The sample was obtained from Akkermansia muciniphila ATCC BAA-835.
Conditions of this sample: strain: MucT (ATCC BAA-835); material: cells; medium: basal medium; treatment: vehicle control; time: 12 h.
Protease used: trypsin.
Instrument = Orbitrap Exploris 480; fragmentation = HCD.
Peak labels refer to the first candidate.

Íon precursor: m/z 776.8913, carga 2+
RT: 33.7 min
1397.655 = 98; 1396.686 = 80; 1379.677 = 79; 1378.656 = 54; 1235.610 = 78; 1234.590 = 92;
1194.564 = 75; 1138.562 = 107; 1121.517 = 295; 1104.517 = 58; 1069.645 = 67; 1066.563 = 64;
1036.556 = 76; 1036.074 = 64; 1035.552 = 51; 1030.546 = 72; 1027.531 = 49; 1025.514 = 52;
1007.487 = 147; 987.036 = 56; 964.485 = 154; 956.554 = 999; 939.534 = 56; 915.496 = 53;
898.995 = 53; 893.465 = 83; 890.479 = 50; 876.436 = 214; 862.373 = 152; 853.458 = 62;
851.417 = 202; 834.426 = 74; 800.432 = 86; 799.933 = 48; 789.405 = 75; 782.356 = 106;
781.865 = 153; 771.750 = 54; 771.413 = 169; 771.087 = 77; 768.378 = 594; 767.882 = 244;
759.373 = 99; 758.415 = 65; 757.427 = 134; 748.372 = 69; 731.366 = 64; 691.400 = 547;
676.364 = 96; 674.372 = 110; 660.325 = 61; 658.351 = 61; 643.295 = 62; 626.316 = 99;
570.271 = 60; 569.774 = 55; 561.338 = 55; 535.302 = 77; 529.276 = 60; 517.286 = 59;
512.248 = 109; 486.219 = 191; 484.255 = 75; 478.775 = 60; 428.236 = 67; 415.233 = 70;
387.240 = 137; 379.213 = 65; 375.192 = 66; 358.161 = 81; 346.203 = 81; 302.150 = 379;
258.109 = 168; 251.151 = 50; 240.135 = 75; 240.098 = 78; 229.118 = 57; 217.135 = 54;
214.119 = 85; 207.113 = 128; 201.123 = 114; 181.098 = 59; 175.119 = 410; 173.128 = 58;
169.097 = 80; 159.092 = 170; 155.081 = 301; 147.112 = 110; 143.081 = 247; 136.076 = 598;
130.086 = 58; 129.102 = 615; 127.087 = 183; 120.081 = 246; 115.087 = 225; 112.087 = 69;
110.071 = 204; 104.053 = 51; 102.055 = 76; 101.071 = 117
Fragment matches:
175.119  y1+
691.400  y5+
893.465  y7+
569.774  y9++
626.316  y10++
748.372  y12++
155.081  b2+
302.150  b3+
415.233  b4+
529.276  b5+
862.373  b8+
1378.656  b12+
428.236  y3-NH3+
674.372  y5-NH3+
789.405  y6-NH3+
876.436  y7-NH3+
1121.517  y9-NH3+
1234.590  y10-NH3+
512.248  b5-NH3+
643.295  b6-NH3+
127.087  a2+
387.240  a4+
767.882  parent-H2O++
768.378  parent-NH3++
517.286  int FVNR
104.053  imm(M)
112.087  imm(R-NH3)
120.081  imm(F)
570.271  y9++ M+1
Best match: GPFLNMSDFVNRR (99%)
PTMs: none | Intensity explained: 37% | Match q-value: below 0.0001 | Precursor neutral mass: 1551.768 Da | Order not fixed by the main ion series: S7-D8, F9-R12